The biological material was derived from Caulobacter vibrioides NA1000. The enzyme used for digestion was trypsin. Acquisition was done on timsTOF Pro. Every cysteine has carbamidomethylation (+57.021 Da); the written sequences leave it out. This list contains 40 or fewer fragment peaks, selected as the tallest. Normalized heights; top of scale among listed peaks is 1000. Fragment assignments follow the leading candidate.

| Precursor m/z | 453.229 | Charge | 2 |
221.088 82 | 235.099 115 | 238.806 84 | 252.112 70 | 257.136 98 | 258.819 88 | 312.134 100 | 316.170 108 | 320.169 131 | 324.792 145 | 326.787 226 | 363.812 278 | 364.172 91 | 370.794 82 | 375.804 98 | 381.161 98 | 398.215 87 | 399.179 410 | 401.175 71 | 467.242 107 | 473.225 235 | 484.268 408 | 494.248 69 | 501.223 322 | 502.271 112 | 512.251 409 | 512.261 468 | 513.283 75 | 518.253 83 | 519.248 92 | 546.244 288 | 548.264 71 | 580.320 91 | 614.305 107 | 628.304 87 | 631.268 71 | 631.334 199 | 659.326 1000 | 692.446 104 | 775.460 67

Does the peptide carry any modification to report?
No, nothing to report.

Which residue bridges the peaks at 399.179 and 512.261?
The peaks are 113.082 apart, matching leucine or isoleucine (L/I) with residue mass 113.084.

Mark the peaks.
- b3, 252.112
- b4, 399.179
- b5, 512.261
- b6, 659.326
- b4-H2O, 381.161
- b5-H2O, 494.248
- a5, 484.268
- a6, 631.334

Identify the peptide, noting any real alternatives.
1. GGHFLFLD 90%

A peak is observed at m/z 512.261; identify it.
Ion b5 is the peak at m/z 512.261: the first 5 residues (GGHFL), charge 1+.

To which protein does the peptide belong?
Glycosyltransferase hfsG (hfsG, A0A0H3C998), residues 100 to 107.

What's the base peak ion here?
That's b6 at m/z 659.326, in other words the first 6 residues (GGHFLF), charge 1+.

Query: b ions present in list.
b3, b4, b5 and b6.